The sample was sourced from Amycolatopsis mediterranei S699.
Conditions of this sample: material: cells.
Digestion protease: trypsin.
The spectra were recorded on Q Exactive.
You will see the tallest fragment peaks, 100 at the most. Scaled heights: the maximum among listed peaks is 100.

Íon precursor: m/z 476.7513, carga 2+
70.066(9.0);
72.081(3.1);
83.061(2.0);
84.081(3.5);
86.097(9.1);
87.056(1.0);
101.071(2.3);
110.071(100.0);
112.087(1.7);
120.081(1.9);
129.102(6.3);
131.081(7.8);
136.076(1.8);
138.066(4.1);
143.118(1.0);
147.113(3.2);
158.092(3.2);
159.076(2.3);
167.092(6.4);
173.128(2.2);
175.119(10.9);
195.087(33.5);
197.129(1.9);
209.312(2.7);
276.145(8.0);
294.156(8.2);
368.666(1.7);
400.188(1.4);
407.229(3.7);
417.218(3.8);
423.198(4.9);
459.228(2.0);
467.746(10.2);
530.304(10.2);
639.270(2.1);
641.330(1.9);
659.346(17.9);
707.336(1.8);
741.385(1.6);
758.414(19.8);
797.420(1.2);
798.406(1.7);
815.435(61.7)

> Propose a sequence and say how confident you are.
HGVELNGAR [99%]

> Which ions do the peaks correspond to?
72.081 imm(V); 86.097 imm(L/I); 87.056 imm(N); 110.071 imm(H); 112.087 imm(R-NH3); 158.092 y1-NH3; 167.092 a2; 175.119 y1; 195.087 b2; 276.145 b3-H2O; 294.156 b3; 417.218 y4; 423.198 b4; 467.746 precursor-H2O 2+; 530.304 y5; 641.330 y6-H2O; 659.346 y6; 741.385 y7-NH3; 758.414 y7; 797.420 y8-H2O; 798.406 y8-NH3; 815.435 y8

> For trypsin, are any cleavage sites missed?
No missed sites.

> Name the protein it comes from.
Bifunctional protein FolD (folD, A0A9R0U681), residues 152 to 160.